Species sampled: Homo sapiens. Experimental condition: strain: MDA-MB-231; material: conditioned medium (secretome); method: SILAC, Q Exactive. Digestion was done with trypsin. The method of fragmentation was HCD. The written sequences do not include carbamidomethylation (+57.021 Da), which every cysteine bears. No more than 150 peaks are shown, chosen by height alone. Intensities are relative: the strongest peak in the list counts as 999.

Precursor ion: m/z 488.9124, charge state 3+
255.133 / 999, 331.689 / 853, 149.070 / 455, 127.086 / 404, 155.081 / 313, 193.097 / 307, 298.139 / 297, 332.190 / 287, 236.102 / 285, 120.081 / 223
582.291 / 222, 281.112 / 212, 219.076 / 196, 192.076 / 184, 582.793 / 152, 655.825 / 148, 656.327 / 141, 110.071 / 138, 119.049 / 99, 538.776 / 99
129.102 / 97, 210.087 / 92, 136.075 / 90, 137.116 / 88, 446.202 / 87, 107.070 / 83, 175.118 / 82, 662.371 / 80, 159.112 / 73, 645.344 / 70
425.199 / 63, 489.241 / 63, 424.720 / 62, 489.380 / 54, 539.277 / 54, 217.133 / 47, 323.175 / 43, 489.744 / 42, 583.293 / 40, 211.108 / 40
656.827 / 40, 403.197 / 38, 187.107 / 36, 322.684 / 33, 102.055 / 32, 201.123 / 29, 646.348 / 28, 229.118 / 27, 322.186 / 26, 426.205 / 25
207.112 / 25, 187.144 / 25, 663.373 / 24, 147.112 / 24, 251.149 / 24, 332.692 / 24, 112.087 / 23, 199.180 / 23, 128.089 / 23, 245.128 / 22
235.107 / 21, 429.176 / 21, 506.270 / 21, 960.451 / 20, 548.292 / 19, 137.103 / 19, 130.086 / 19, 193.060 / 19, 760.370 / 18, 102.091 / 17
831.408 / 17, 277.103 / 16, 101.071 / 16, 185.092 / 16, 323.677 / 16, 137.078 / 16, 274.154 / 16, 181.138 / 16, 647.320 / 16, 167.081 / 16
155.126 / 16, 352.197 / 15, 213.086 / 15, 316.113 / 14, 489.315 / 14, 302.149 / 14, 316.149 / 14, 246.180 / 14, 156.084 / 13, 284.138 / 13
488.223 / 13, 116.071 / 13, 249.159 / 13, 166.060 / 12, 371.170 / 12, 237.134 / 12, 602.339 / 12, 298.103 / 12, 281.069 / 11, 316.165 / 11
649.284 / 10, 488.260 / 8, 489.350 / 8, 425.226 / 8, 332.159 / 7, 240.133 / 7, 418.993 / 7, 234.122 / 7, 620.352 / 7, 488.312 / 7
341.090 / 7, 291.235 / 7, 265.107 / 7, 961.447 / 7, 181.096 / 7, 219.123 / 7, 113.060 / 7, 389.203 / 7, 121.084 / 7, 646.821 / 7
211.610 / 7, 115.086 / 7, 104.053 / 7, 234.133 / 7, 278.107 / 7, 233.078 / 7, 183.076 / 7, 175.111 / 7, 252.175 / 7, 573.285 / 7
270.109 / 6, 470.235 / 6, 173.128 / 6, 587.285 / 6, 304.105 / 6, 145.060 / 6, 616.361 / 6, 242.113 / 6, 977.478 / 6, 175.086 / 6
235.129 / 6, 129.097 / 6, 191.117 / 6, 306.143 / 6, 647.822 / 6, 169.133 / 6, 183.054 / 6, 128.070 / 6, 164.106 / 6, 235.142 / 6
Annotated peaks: y1 at 175.118, y2 at 322.186, y5 at 662.371, y5^2 at 331.689, y6^2 at 389.203, y7^2 at 424.720, y8 at 977.478, y9^2 at 538.776, y10^2 at 582.291, y11^2 at 655.825, b2 at 155.081, b3 at 302.149, y4-17 at 548.292, y5-17 at 645.344, y5-18^2 at 322.684, y5-17^2 at 323.175, y6-17 at 760.370, y7-17 at 831.408, y8-17 at 960.451, y10-18^2 at 573.285, y11-18^2 at 646.821, b3-18 at 284.138, b4-18 at 371.170, b5-18 at 470.235, a2 at 127.086, a3 at 274.154, internal EAD-18 at 298.103, internal SVE-18 at 298.139, internal EAD at 316.113, internal SVE at 316.149, internal PFS at 332.159, internal PSRF at 488.260, imm(E) at 102.055, imm(R-17) at 112.087, imm(F) at 120.081, imm(F) iso1 at 121.084, a2 iso1 at 128.089, b2 iso1 at 156.084, y5-17^2 iso1 at 323.677, y5^2 iso1 at 332.190, y5^2 iso2 at 332.692, y7^2 iso1 at 425.226, y9^2 iso1 at 539.277, y10^2 iso1 at 582.793, y10^2 iso2 at 583.293, y5-17 iso1 at 646.348, y11^2 iso1 at 656.327, y11^2 iso2 at 656.827, y5 iso1 at 663.373, y8-17 iso1 at 961.447
Candidate: GPFSVEADPSRFR (99%)
Modified residues: none
Chemical formula: C65H97N19O20
Error: -0.2 ppm
Explained intensity: 46%
Cleavages seen: 9 of 12
Source protein: Beta-1,3-N-acetylglucosaminyltransferase lunatic fringe (LFNG, Q8NES3)
Measured neutral mass: 1463.715 Da
Order not shown by the fragments: G1-P2, P9-R11